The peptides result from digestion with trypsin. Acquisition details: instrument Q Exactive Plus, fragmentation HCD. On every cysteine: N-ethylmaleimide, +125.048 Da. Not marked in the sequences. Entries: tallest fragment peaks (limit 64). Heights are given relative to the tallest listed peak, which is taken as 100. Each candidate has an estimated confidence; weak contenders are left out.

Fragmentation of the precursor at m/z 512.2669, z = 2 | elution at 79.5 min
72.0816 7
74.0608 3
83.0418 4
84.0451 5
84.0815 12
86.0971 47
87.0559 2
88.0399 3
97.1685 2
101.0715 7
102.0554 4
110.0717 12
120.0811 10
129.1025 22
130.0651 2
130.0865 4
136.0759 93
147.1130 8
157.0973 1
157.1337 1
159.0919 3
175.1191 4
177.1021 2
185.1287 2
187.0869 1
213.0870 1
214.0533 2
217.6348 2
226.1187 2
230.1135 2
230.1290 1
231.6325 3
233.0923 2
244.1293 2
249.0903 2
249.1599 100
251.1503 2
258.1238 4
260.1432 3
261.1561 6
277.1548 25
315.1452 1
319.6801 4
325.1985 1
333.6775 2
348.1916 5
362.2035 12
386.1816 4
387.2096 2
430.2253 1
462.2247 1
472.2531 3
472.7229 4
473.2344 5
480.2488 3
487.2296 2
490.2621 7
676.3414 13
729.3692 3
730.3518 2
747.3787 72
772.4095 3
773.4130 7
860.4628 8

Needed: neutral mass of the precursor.
1022.519 Da. Working: subtract the proton mass 1.00728 from the m/z, then multiply by 2.

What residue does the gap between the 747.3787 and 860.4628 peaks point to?
Here the gap is 113.0841, a match for leucine or isoleucine (L/I) with its residue mass of 113.0841.

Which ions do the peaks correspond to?
147.11 -> y1 +K; 261.16 -> y2 +N; 362.20 -> y3 +T; 490.26 -> y4 +Q; 676.34 -> y5 +W; 747.38 -> y6 +A; 860.46 -> y7 +I; 277.15 -> b2 +YI; 348.19 -> b3 +A; 129.10 -> y1-H2O; 130.09 -> y1-NH3; 244.13 -> y2-NH3; 472.25 -> y4-H2O; 473.23 -> y4-NH3; 729.37 -> y6-H2O; 730.35 -> y6-NH3; 249.16 -> a2; 157.13 -> internal IA-CO; 185.13 -> internal IA; 230.11 -> internal QT; 230.13 -> internal AW-CO; 258.12 -> internal AW; 315.15 -> internal WQ; 386.18 -> internal AWQ; 487.23 -> internal AWQT; 74.06 -> immonium T; 84.05 -> immonium Q-NH3; 84.08 -> immonium K-NH3; 86.10 -> immonium L/I; 87.06 -> immonium N; 101.07 -> immonium Q; 136.08 -> immonium Y; 159.09 -> immonium W

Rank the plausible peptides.
YIAWQTNK, confident, 99%

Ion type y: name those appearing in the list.
y1, y2, y3, y4, y5, y6 and y7.

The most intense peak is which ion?
The ion at m/z 249.1599 is a2, corresponding to the first 2 residues (YI), charge 1+, minus CO.